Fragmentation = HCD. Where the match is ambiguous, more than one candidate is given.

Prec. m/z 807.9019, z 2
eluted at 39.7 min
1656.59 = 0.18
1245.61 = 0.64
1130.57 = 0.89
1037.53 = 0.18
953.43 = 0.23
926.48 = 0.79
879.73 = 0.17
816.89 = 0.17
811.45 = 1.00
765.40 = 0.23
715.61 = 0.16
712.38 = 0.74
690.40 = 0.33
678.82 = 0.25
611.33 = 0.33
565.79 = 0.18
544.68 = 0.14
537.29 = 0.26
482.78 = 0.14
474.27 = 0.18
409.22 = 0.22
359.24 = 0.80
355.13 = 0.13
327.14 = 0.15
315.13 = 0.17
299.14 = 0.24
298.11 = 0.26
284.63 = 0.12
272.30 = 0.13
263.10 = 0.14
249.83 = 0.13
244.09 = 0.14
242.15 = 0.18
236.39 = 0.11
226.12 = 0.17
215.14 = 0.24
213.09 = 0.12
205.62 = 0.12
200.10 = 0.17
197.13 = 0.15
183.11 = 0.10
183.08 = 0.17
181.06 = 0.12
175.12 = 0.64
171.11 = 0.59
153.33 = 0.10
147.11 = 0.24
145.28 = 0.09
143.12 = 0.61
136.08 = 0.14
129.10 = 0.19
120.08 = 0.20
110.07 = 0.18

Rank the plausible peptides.
AVAQDGFN[+0.9840]VTHDLAR
ID confidence: 99%
Other candidates: none in contention

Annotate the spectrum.
811.45 -> y7, 1130.57 -> y10, 359.24 -> y3, 926.48 -> y8, 712.38 -> y6, 1245.61 -> y11, 175.12 -> y1, 143.12 -> a2, 171.11 -> b2, 611.33 -> y5, 678.82 -> y12-NH3++, 120.08 -> immonium F, 242.15 -> b3, 474.27 -> y4, 565.79 -> y10++, 110.07 -> immonium H, 200.10 -> internal-AQ, 315.13 -> internal-AQD, 244.09 -> internal-QD, 263.10 -> internal-FN[+0.9840]

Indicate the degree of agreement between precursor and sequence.
Theoretical m/z 807.8972; mass error +5.9 ppm.

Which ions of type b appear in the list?
b2 and b3.

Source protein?
Glutathione hydrolase 7 (GGT7, Q9UJ14), residues 260 to 274.